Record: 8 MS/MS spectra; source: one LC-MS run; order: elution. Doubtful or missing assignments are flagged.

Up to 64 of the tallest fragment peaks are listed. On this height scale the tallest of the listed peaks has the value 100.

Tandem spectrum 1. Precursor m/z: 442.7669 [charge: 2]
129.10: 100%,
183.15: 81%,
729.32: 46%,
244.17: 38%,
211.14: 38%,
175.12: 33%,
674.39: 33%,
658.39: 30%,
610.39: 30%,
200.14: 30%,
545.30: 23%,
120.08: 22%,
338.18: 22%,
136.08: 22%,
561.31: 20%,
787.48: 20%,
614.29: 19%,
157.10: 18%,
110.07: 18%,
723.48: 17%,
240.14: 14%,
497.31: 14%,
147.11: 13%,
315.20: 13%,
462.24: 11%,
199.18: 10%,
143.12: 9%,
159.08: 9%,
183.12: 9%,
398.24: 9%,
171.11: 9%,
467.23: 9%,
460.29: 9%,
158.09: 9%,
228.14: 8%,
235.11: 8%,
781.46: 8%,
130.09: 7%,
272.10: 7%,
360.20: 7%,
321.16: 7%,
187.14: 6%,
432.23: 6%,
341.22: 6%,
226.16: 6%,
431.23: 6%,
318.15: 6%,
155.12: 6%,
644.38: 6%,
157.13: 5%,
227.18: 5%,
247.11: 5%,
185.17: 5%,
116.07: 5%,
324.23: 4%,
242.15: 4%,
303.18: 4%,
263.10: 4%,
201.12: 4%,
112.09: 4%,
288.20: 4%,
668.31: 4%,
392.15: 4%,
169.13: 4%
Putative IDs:
- PLIVMSPK (50%)
- PLIVM(+15.99)APK (40%)
The fragments do not clearly separate these candidates.
Assignments for the leading candidate:
129.10: 100% = y1-H2O,
183.15: 81% = a2,
729.32: 46% = unassigned,
244.17: 38% = y2,
211.14: 38% = b2,
175.12: 33% = unassigned,
674.39: 33% = y6,
658.39: 30% = unassigned,
610.39: 30% = unassigned,
200.14: 30% = unassigned,
545.30: 23% = unassigned,
120.08: 22% = unassigned,
338.18: 22% = unassigned,
136.08: 22% = unassigned,
561.31: 20% = y5,
787.48: 20% = y7,
614.29: 19% = unassigned,
157.10: 18% = unassigned,
110.07: 18% = unassigned,
723.48: 17% = unassigned,
240.14: 14% = unassigned,
497.31: 14% = unassigned,
147.11: 13% = y1,
315.20: 13% = unassigned,
462.24: 11% = y4,
199.18: 10% = unassigned,
143.12: 9% = unassigned,
159.08: 9% = unassigned,
183.12: 9% = unassigned,
398.24: 9% = unassigned,
171.11: 9% = unassigned,
467.23: 9% = unassigned,
460.29: 9% = unassigned,
158.09: 9% = unassigned,
228.14: 8% = unassigned,
235.11: 8% = unassigned,
781.46: 8% = unassigned,
130.09: 7% = y1-NH3,
272.10: 7% = unassigned,
360.20: 7% = unassigned,
321.16: 7% = unassigned,
187.14: 6% = unassigned,
432.23: 6% = unassigned,
341.22: 6% = unassigned,
226.16: 6% = y2-H2O,
431.23: 6% = int IVMS,
318.15: 6% = int VMS,
155.12: 6% = unassigned,
644.38: 6% = unassigned,
157.13: 5% = unassigned,
227.18: 5% = unassigned,
247.11: 5% = unassigned,
185.17: 5% = unassigned,
116.07: 5% = unassigned,
324.23: 4% = b3,
242.15: 4% = unassigned,
303.18: 4% = unassigned,
263.10: 4% = unassigned,
201.12: 4% = unassigned,
112.09: 4% = unassigned,
288.20: 4% = unassigned,
668.31: 4% = unassigned,
392.15: 4% = unassigned,
169.13: 4% = unassigned

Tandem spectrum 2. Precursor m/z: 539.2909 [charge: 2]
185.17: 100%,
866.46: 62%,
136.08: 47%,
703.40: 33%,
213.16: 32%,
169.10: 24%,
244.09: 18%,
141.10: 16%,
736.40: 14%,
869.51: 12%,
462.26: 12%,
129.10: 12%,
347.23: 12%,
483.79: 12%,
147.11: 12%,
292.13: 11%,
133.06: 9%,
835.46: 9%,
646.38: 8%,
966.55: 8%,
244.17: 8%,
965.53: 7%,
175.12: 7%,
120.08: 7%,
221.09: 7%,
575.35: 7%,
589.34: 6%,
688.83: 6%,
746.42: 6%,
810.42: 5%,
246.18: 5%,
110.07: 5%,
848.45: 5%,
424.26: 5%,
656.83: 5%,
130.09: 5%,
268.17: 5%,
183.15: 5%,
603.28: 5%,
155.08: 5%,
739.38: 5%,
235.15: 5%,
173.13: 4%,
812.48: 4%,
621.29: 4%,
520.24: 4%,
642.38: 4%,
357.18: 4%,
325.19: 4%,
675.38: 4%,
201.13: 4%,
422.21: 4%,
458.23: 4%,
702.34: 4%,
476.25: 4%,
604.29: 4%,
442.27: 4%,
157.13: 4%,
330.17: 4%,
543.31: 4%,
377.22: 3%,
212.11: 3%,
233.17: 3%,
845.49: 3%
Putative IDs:
- PAVAGFLM(+15.99)QK (70%)
Assignments:
185.17: 100% = unassigned,
866.46: 62% = unassigned,
136.08: 47% = unassigned,
703.40: 33% = unassigned,
213.16: 32% = unassigned,
169.10: 24% = b2,
244.09: 18% = unassigned,
141.10: 16% = a2,
736.40: 14% = unassigned,
869.51: 12% = unassigned,
462.26: 12% = unassigned,
129.10: 12% = y1-H2O,
347.23: 12% = unassigned,
483.79: 12% = unassigned,
147.11: 12% = y1,
292.13: 11% = unassigned,
133.06: 9% = unassigned,
835.46: 9% = unassigned,
646.38: 8% = unassigned,
966.55: 8% = unassigned,
244.17: 8% = unassigned,
965.53: 7% = unassigned,
175.12: 7% = unassigned,
120.08: 7% = immonium F,
221.09: 7% = unassigned,
575.35: 7% = unassigned,
589.34: 6% = unassigned,
688.83: 6% = unassigned,
746.42: 6% = y7-CH4SO,
810.42: 5% = y7,
246.18: 5% = unassigned,
110.07: 5% = unassigned,
848.45: 5% = unassigned,
424.26: 5% = unassigned,
656.83: 5% = unassigned,
130.09: 5% = y1-NH3,
268.17: 5% = b3,
183.15: 5% = unassigned,
603.28: 5% = unassigned,
155.08: 5% = unassigned,
739.38: 5% = y6,
235.15: 5% = unassigned,
173.13: 4% = unassigned,
812.48: 4% = unassigned,
621.29: 4% = unassigned,
520.24: 4% = unassigned,
642.38: 4% = unassigned,
357.18: 4% = unassigned,
325.19: 4% = unassigned,
675.38: 4% = y6-CH4SO,
201.13: 4% = unassigned,
422.21: 4% = y3,
458.23: 4% = unassigned,
702.34: 4% = unassigned,
476.25: 4% = unassigned,
604.29: 4% = unassigned,
442.27: 4% = unassigned,
157.13: 4% = unassigned,
330.17: 4% = unassigned,
543.31: 4% = unassigned,
377.22: 3% = unassigned,
212.11: 3% = unassigned,
233.17: 3% = unassigned,
845.49: 3% = y8-CH4SO

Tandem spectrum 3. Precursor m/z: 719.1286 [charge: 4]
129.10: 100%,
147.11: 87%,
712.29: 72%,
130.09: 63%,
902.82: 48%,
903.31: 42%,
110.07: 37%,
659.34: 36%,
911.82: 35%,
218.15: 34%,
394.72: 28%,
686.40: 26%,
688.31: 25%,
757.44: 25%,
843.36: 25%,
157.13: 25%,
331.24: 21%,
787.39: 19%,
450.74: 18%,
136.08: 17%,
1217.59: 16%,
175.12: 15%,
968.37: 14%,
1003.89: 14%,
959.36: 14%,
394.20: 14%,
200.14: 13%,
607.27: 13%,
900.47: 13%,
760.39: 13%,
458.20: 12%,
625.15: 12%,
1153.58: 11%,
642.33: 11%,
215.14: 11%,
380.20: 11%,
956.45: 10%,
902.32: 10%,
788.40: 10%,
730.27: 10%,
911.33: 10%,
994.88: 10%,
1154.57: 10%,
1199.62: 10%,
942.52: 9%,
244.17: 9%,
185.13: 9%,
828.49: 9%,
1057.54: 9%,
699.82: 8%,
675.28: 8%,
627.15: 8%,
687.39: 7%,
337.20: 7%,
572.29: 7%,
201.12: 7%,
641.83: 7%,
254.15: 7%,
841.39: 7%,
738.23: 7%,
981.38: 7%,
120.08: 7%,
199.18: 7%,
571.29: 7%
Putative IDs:
- ALNDHHVLLEGTLLKPNM(+15.99)VTPGSEAAK selected as M+2 (80%)
- ALNDHHVLLEGTLLKPN(+0.98)M(+15.99)VTPGSEAAK selected as M+1 (5%)
Either deamidation, or the instrument picked a heavier isotope.
Assignments for the leading candidate:
129.10: 100% = y1-H2O,
147.11: 87% = y1,
712.29: 72% = unassigned,
130.09: 63% = y1-NH3,
902.82: 48% = unassigned,
903.31: 42% = unassigned,
110.07: 37% = immonium H,
659.34: 36% = y7,
911.82: 35% = unassigned,
218.15: 34% = y2,
394.72: 28% = unassigned,
686.40: 26% = unassigned,
688.31: 25% = b6,
757.44: 25% = unassigned,
843.36: 25% = unassigned,
157.13: 25% = a2,
331.24: 21% = unassigned,
787.39: 19% = b7,
450.74: 18% = b8(2+),
136.08: 17% = unassigned,
1217.59: 16% = y12,
175.12: 15% = unassigned,
968.37: 14% = unassigned,
1003.89: 14% = unassigned,
959.36: 14% = unassigned,
394.20: 14% = b7(2+),
200.14: 13% = y2-H2O,
607.27: 13% = unassigned,
900.47: 13% = b8,
760.39: 13% = y8,
458.20: 12% = unassigned,
625.15: 12% = unassigned,
1153.58: 11% = y12-CH4SO,
642.33: 11% = b12-NH3(2+),
215.14: 11% = unassigned,
380.20: 11% = unassigned,
956.45: 10% = unassigned,
902.32: 10% = unassigned,
788.40: 10% = unassigned,
730.27: 10% = unassigned,
911.33: 10% = unassigned,
994.88: 10% = unassigned,
1154.57: 10% = unassigned,
1199.62: 10% = b11,
942.52: 9% = unassigned,
244.17: 9% = unassigned,
185.13: 9% = b2,
828.49: 9% = unassigned,
1057.54: 9% = unassigned,
699.82: 8% = unassigned,
675.28: 8% = unassigned,
627.15: 8% = unassigned,
687.39: 7% = unassigned,
337.20: 7% = unassigned,
572.29: 7% = unassigned,
201.12: 7% = y2-NH3,
641.83: 7% = b12-H2O(2+),
254.15: 7% = unassigned,
841.39: 7% = unassigned,
738.23: 7% = unassigned,
981.38: 7% = unassigned,
120.08: 7% = unassigned,
199.18: 7% = unassigned,
571.29: 7% = unassigned

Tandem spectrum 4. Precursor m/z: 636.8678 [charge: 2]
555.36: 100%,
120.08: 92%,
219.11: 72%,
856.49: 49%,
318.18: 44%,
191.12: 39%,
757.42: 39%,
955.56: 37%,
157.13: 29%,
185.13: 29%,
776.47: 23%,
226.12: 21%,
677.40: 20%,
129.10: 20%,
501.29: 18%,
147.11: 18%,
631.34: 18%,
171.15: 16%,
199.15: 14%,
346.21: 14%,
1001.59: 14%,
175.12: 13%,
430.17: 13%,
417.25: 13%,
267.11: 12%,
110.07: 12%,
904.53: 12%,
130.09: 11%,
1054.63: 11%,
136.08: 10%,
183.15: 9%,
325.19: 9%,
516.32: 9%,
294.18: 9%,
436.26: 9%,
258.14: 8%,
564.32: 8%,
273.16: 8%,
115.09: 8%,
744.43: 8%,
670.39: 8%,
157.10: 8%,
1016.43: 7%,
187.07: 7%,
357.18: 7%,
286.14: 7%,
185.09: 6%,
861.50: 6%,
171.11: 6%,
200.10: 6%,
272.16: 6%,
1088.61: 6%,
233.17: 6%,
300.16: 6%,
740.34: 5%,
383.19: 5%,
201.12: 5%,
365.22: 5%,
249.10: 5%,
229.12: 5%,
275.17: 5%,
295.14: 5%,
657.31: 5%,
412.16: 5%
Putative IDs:
- ALSPQVLQAAFK (99%)
Chemical formula: C59H97N15O16; Theoretical neutral mass: 1271.7238 Da; Mass error: -2.1 ppm
Assignments:
555.36: 100% = unassigned,
120.08: 92% = immonium F,
219.11: 72% = unassigned,
856.49: 49% = unassigned,
318.18: 44% = unassigned,
191.12: 39% = unassigned,
757.42: 39% = unassigned,
955.56: 37% = unassigned,
157.13: 29% = a2,
185.13: 29% = b2,
776.47: 23% = y7,
226.12: 21% = unassigned,
677.40: 20% = y6,
129.10: 20% = y1-H2O,
501.29: 18% = y9(2+),
147.11: 18% = y1,
631.34: 18% = unassigned,
171.15: 16% = unassigned,
199.15: 14% = unassigned,
346.21: 14% = unassigned,
1001.59: 14% = y9,
175.12: 13% = unassigned,
430.17: 13% = unassigned,
417.25: 13% = unassigned,
267.11: 12% = unassigned,
110.07: 12% = unassigned,
904.53: 12% = y8,
130.09: 11% = y1-NH3,
1054.63: 11% = unassigned,
136.08: 10% = unassigned,
183.15: 9% = unassigned,
325.19: 9% = int PQV,
516.32: 9% = unassigned,
294.18: 9% = y2,
436.26: 9% = y4,
258.14: 8% = unassigned,
564.32: 8% = y5,
273.16: 8% = unassigned,
115.09: 8% = unassigned,
744.43: 8% = unassigned,
670.39: 8% = unassigned,
157.10: 8% = unassigned,
1016.43: 7% = unassigned,
187.07: 7% = unassigned,
357.18: 7% = unassigned,
286.14: 7% = unassigned,
185.09: 6% = unassigned,
861.50: 6% = unassigned,
171.11: 6% = unassigned,
200.10: 6% = unassigned,
272.16: 6% = b3,
1088.61: 6% = y10,
233.17: 6% = unassigned,
300.16: 6% = unassigned,
740.34: 5% = unassigned,
383.19: 5% = unassigned,
201.12: 5% = unassigned,
365.22: 5% = y3,
249.10: 5% = unassigned,
229.12: 5% = unassigned,
275.17: 5% = unassigned,
295.14: 5% = unassigned,
657.31: 5% = unassigned,
412.16: 5% = unassigned
Likely co-fragmented peptide: AFVVVSDPIVAR [z=2] - 175.12 -> y1, 219.11 -> b2, 318.18 -> b3, 417.25 -> b4, 516.32 -> b5, 555.36 -> y5, 670.39 -> y6, 757.42 -> y7, 856.49 -> y8, 955.56 -> y9, 1054.63 -> y10

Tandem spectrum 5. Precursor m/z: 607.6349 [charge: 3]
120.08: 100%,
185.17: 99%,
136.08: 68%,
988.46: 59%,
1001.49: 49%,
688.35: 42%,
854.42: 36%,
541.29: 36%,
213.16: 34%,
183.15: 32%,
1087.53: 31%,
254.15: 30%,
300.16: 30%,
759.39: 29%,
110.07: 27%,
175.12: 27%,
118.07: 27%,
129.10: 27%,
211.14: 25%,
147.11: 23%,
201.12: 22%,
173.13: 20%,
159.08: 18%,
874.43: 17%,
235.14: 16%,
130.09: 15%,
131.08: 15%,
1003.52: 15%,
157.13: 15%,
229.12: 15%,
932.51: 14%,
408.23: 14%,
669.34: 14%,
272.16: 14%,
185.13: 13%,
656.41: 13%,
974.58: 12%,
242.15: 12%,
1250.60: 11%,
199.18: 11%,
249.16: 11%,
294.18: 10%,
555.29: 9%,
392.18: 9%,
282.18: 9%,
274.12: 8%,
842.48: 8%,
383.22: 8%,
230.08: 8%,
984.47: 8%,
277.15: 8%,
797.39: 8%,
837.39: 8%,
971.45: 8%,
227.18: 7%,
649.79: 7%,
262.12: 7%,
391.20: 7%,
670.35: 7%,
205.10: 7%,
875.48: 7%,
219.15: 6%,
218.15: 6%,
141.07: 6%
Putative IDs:
- ASLADLYVNDAFGTAHR (99%)
Chemical formula: C80H121N23O26; Theoretical neutral mass: 1819.8853 Da; Mass error: -1.3 ppm; Termini: one end was not made by the enzyme
Assignments:
120.08: 100% = immonium F,
185.17: 99% = unassigned,
136.08: 68% = immonium Y,
988.46: 59% = y9,
1001.49: 49% = unassigned,
688.35: 42% = y6,
854.42: 36% = unassigned,
541.29: 36% = y5,
213.16: 34% = unassigned,
183.15: 32% = unassigned,
1087.53: 31% = y10,
254.15: 30% = b3-H2O,
300.16: 30% = int LAD,
759.39: 29% = y7,
110.07: 27% = immonium H,
175.12: 27% = y1,
118.07: 27% = unassigned,
129.10: 27% = unassigned,
211.14: 25% = unassigned,
147.11: 23% = unassigned,
201.12: 22% = int SL,
173.13: 20% = int SL-CO,
159.08: 18% = b2,
874.43: 17% = unassigned,
235.14: 16% = unassigned,
130.09: 15% = unassigned,
131.08: 15% = a2,
1003.52: 15% = unassigned,
157.13: 15% = unassigned,
229.12: 15% = int DL,
932.51: 14% = unassigned,
408.23: 14% = unassigned,
669.34: 14% = unassigned,
272.16: 14% = b3,
185.13: 13% = unassigned,
656.41: 13% = unassigned,
974.58: 12% = unassigned,
242.15: 12% = unassigned,
1250.60: 11% = y11,
199.18: 11% = unassigned,
249.16: 11% = int LY-CO,
294.18: 10% = unassigned,
555.29: 9% = unassigned,
392.18: 9% = int DLY,
282.18: 9% = unassigned,
274.12: 8% = unassigned,
842.48: 8% = unassigned,
383.22: 8% = y3,
230.08: 8% = int ND,
984.47: 8% = unassigned,
277.15: 8% = int LY,
797.39: 8% = unassigned,
837.39: 8% = unassigned,
971.45: 8% = unassigned,
227.18: 7% = unassigned,
649.79: 7% = unassigned,
262.12: 7% = unassigned,
391.20: 7% = unassigned,
670.35: 7% = unassigned,
205.10: 7% = int FG,
875.48: 7% = unassigned,
219.15: 6% = unassigned,
218.15: 6% = unassigned,
141.07: 6% = b2-H2O

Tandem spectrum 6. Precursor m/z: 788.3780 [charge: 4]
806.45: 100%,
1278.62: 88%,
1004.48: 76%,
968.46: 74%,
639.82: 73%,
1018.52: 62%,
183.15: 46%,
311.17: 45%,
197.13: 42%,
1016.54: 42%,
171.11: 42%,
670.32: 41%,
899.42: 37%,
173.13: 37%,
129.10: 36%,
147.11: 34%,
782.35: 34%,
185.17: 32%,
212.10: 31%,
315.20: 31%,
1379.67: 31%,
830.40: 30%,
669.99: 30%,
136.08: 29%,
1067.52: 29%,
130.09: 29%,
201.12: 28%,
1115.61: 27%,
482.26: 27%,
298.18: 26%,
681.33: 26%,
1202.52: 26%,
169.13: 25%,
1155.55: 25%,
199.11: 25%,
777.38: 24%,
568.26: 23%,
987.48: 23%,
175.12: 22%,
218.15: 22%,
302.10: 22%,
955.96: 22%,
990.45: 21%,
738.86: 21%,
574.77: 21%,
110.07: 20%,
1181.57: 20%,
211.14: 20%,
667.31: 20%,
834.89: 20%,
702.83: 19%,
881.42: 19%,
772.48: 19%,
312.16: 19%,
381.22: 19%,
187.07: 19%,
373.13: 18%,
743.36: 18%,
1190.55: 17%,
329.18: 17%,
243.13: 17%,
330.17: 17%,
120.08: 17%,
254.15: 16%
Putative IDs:
- LGASLESIAN(+0.98)GEPLEDFGHGHPDPNLTYAK (90%)
Chemical formula: C139H208N36O48; Theoretical neutral mass: 3149.4942 Da; Mass error: -3.6 ppm
Assignments:
806.45: 100% = y7,
1278.62: 88% = unassigned,
1004.48: 76% = y18(2+),
968.46: 74% = unassigned,
639.82: 73% = unassigned,
1018.52: 62% = y9,
183.15: 46% = unassigned,
311.17: 45% = b4-H2O,
197.13: 42% = unassigned,
1016.54: 42% = unassigned,
171.11: 42% = b2,
670.32: 41% = y18(3+) iso1,
899.42: 37% = y16(2+),
173.13: 37% = unassigned,
129.10: 36% = y1-H2O,
147.11: 34% = y1,
782.35: 34% = unassigned,
185.17: 32% = unassigned,
212.10: 31% = unassigned,
315.20: 31% = unassigned,
1379.67: 31% = unassigned,
830.40: 30% = unassigned,
669.99: 30% = y18(3+),
136.08: 29% = immonium Y,
1067.52: 29% = unassigned,
130.09: 29% = y1-NH3,
201.12: 28% = y2-NH3,
1115.61: 27% = unassigned,
482.26: 27% = y4,
298.18: 26% = y5(2+),
681.33: 26% = unassigned,
1202.52: 26% = unassigned,
169.13: 25% = unassigned,
1155.55: 25% = unassigned,
199.11: 25% = unassigned,
777.38: 24% = y14(2+),
568.26: 23% = unassigned,
987.48: 23% = unassigned,
175.12: 22% = unassigned,
218.15: 22% = y2,
302.10: 22% = int N(+0.98)GE,
955.96: 22% = y17(2+),
990.45: 21% = unassigned,
738.86: 21% = unassigned,
574.77: 21% = unassigned,
110.07: 20% = immonium H,
1181.57: 20% = unassigned,
211.14: 20% = unassigned,
667.31: 20% = unassigned,
834.89: 20% = y15(2+),
702.83: 19% = unassigned,
881.42: 19% = unassigned,
772.48: 19% = unassigned,
312.16: 19% = int SLE-H2O,
381.22: 19% = y3,
187.07: 19% = unassigned,
373.13: 18% = int AN(+0.98)GE,
743.36: 18% = unassigned,
1190.55: 17% = y22(2+),
329.18: 17% = b4,
243.13: 17% = unassigned,
330.17: 17% = int SLE,
120.08: 17% = immonium F,
254.15: 16% = unassigned

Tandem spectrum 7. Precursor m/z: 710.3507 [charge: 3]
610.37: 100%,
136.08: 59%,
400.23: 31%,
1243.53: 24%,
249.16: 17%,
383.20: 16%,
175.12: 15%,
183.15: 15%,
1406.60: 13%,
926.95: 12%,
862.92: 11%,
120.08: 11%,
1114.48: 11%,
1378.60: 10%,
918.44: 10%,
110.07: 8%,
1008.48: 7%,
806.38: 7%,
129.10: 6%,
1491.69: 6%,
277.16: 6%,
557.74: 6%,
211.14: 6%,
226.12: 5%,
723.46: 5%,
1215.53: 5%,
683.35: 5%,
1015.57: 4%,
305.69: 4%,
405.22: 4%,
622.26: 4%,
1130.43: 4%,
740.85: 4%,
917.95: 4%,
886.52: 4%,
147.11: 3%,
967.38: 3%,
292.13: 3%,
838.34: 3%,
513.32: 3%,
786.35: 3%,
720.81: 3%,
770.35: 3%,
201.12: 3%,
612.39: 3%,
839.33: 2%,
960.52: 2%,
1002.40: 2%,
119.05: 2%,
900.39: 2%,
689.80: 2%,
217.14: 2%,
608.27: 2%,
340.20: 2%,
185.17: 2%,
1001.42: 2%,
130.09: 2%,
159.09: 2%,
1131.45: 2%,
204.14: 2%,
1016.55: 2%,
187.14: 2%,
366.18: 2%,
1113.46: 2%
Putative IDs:
- IYQLMDNVDEYIPIPQR plus a sodium ion in place of a proton (+21.982 Da), site not determined (90%)
Assignments:
610.37: 100% = y5,
136.08: 59% = immonium Y,
400.23: 31% = y3,
1243.53: 24% = b10,
249.16: 17% = a2,
383.20: 16% = y3-NH3,
175.12: 15% = y1,
183.15: 15% = int IP-CO,
1406.60: 13% = b11,
926.95: 12% = y15(2+),
862.92: 11% = y14(2+),
120.08: 11% = unassigned,
1114.48: 11% = b9,
1378.60: 10% = a11,
918.44: 10% = y15-NH3(2+),
110.07: 8% = unassigned,
1008.48: 7% = y16(2+),
806.38: 7% = y13(2+),
129.10: 6% = unassigned,
1491.69: 6% = unassigned,
277.16: 6% = b2,
557.74: 6% = unassigned,
211.14: 6% = int IP,
226.12: 5% = int PQ,
723.46: 5% = y6,
1215.53: 5% = a10,
683.35: 5% = unassigned,
1015.57: 4% = y8,
305.69: 4% = y5(2+),
405.22: 4% = b3,
622.26: 4% = unassigned,
1130.43: 4% = unassigned,
740.85: 4% = y12(2+),
917.95: 4% = y15-H2O(2+),
886.52: 4% = y7,
147.11: 3% = unassigned,
967.38: 3% = unassigned,
292.13: 3% = int YQ,
838.34: 3% = unassigned,
513.32: 3% = y4,
786.35: 3% = b6,
720.81: 3% = unassigned,
770.35: 3% = unassigned,
201.12: 3% = unassigned,
612.39: 3% = unassigned,
839.33: 2% = unassigned,
960.52: 2% = unassigned,
1002.40: 2% = unassigned,
119.05: 2% = unassigned,
900.39: 2% = b7,
689.80: 2% = unassigned,
217.14: 2% = unassigned,
608.27: 2% = unassigned,
340.20: 2% = unassigned,
185.17: 2% = unassigned,
1001.42: 2% = unassigned,
130.09: 2% = unassigned,
159.09: 2% = unassigned,
1131.45: 2% = unassigned,
204.14: 2% = unassigned,
1016.55: 2% = unassigned,
187.14: 2% = unassigned,
366.18: 2% = unassigned,
1113.46: 2% = unassigned

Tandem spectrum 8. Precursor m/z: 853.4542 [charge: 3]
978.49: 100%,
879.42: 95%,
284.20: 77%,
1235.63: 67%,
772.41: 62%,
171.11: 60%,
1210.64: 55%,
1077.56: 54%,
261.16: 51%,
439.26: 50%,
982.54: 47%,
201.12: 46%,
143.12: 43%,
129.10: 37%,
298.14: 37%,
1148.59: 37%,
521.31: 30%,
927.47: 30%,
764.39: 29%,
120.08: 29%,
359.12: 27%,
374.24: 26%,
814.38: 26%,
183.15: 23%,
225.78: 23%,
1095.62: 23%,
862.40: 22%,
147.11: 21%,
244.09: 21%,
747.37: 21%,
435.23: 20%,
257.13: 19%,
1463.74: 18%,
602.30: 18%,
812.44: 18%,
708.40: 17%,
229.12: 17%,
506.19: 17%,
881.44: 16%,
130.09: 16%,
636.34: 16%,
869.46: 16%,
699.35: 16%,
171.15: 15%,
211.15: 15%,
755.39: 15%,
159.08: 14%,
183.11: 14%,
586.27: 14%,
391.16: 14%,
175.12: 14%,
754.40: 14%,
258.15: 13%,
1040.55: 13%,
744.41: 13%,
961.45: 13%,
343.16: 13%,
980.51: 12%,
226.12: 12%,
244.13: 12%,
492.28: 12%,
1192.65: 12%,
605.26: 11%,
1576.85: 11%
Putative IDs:
- GILLGM(+15.99)GNPLLDISAVVDQDFLNK (99%)
Chemical formula: C114H188N28O36S; Theoretical neutral mass: 2557.3462 Da; Mass error: -2.1 ppm; Termini: one end was not made by the enzyme
Assignments:
978.49: 100% = y8,
879.42: 95% = y7,
284.20: 77% = b3,
1235.63: 67% = y11,
772.41: 62% = b8,
171.11: 60% = b2,
1210.64: 55% = b12,
1077.56: 54% = y9,
261.16: 51% = y2,
439.26: 50% = int PLLD,
982.54: 47% = b10,
201.12: 46% = int IS,
143.12: 43% = a2,
129.10: 37% = y1-H2O,
298.14: 37% = unassigned,
1148.59: 37% = y10,
521.31: 30% = y4,
927.47: 30% = unassigned,
764.39: 29% = y6,
120.08: 29% = immonium F,
359.12: 27% = int DQD,
374.24: 26% = y3,
814.38: 26% = unassigned,
183.15: 23% = int PL-CO,
225.78: 23% = unassigned,
1095.62: 23% = b11,
862.40: 22% = y7-NH3,
147.11: 21% = y1,
244.09: 21% = int DQ,
747.37: 21% = y6-NH3,
435.23: 20% = unassigned,
257.13: 19% = unassigned,
1463.74: 18% = y13,
602.30: 18% = unassigned,
812.44: 18% = unassigned,
708.40: 17% = b8-CH4SO,
229.12: 17% = int LD,
506.19: 17% = int DQDF,
881.44: 16% = unassigned,
130.09: 16% = y1-NH3,
636.34: 16% = y5,
869.46: 16% = b9,
699.35: 16% = unassigned,
171.15: 15% = unassigned,
211.15: 15% = int PL,
755.39: 15% = unassigned,
159.08: 14% = int SA,
183.11: 14% = int IS-H2O,
586.27: 14% = unassigned,
391.16: 14% = int QDF,
175.12: 14% = unassigned,
754.40: 14% = b8-H2O,
258.15: 13% = int SAV,
1040.55: 13% = unassigned,
744.41: 13% = a8,
961.45: 13% = unassigned,
343.16: 13% = int VDQ,
980.51: 12% = unassigned,
226.12: 12% = unassigned,
244.13: 12% = y2-NH3,
492.28: 12% = unassigned,
1192.65: 12% = b12-H2O,
605.26: 11% = unassigned,
1576.85: 11% = unassigned

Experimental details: The proteins underwent trypsin digestion. The experiment used HCD for fragmentation.